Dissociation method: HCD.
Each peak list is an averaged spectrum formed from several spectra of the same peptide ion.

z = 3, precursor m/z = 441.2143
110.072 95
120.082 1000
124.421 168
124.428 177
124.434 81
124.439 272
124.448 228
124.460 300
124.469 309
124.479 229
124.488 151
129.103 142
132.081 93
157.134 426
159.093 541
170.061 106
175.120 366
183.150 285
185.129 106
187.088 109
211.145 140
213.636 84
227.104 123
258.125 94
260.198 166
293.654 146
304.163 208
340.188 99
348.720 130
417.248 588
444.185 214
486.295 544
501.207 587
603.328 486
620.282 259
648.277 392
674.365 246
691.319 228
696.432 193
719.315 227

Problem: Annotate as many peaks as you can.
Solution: 175.120 is y1 +R; 304.163 is y2 +E; 417.248 is y3 +I; 603.328 is y4 +W; 674.365 is y5 +A; 444.185 is b4; 501.207 is b5 +G; 648.277 is b6 +F; 719.315 is b7 +A; 293.654 is y4-NH3 2+; 620.282 is a6; 691.319 is a7; 258.125 is AW internal; 120.082 is F immonium; 159.093 is W immonium

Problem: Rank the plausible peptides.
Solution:
- RDGDGFAWIER - very strong, 99%

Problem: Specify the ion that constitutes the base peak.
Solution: The signal at m/z 120.082 corresponds to F immonium, namely the immonium ion of phenylalanine.

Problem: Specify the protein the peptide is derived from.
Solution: tRNA-modifying protein YgfZ (ygfZ, P0ADE8), residues 77 to 87.

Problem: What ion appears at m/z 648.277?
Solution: Peak m/z 648.277 -> b6: the first 6 residues (RDGDGF), charge 1+.